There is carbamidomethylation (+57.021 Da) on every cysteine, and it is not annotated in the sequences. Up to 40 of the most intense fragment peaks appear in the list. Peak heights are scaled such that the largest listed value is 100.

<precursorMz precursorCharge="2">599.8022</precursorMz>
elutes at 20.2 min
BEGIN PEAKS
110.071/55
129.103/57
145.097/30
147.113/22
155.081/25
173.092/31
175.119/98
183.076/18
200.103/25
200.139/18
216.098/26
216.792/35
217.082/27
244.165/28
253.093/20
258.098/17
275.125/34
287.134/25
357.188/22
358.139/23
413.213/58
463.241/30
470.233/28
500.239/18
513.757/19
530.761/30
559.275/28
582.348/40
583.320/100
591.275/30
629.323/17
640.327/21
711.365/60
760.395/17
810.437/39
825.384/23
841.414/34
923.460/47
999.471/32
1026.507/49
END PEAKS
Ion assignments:
ion	m/z
y1 +K	147.113
y5	640.327
y6 +A	711.365
y7 +V	810.437
y9 +SE	1026.507
y9^2	513.757
b2 +AT	173.092
b6	559.275
y1-18	129.103
b2-18	155.081
a2	145.097
Leading candidate: ATSEVASDYKK (0.99)
Formula: C51H83N13O20; Calculated mass: 1197.5877 Da; Precursor error: +1.8 ppm; Source protein: Spectrin beta chain, non-erythrocytic 4 (SPTBN4, Q9H254); Species: Homo sapiens; Precursor neutral mass: 1197.590 Da; Order not fixed by the main ion series: A1-T2, S3-E4, S7-K10

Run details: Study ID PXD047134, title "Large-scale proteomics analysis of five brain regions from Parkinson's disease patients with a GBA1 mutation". Sampled organism(s): Homo sapiens. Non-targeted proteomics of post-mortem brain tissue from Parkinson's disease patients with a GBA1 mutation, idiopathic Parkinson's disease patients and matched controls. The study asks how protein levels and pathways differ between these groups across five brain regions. Sample conditions: material: brain tissue; clinical group: idiopathic Parkinson's disease. Protease used: trypsin. Measured on Q Exactive HF (HCD).